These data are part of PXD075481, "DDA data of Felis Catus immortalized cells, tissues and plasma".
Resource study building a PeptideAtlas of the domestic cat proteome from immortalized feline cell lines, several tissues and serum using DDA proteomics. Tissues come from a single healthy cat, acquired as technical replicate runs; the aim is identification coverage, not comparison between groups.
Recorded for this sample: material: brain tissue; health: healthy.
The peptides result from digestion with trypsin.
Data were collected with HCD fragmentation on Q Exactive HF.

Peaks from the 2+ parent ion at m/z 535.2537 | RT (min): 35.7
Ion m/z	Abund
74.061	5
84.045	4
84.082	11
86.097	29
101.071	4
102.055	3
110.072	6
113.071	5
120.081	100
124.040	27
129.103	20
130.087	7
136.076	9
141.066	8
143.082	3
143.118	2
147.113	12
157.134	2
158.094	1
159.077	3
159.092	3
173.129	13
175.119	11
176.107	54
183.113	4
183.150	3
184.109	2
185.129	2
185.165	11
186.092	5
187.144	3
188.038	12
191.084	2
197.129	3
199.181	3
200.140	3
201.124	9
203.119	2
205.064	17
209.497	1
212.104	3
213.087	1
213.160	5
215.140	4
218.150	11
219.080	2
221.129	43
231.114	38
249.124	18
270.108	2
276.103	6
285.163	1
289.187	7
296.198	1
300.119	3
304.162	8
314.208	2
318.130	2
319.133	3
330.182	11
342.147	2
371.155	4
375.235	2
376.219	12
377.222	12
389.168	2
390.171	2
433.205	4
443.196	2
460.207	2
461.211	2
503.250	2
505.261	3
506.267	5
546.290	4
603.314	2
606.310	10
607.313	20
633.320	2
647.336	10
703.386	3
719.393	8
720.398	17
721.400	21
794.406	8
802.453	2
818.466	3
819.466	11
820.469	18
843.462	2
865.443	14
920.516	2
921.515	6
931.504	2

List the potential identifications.
* GM(ox)AFTLEER, near certain

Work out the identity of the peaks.
74.061 [T immonium], 84.045 [E-H2O immonium], 86.097 [L/I immonium], 102.055 [E immonium], 120.081 [F immonium], 141.066 [b2-CH4SO], 158.094 [y1-NH3], 175.119 [y1], 205.064 [b2], 212.104 [b3-CH4SO], 276.103 [b3], 304.162 [y2], 433.205 [y3], 546.290 [y4], 647.336 [y5], 794.406 [y6], 865.443 [y7]
Likely co-fragmented peptide: FTVLTESAAK (2+, m/z 533.80): 147.113 [y1], 218.150 [y2], 249.124 [b2], 289.187 [y3], 376.219 [y4], 505.261 [y5], 606.310 [y6], 719.393 [y7], 818.466 [y8]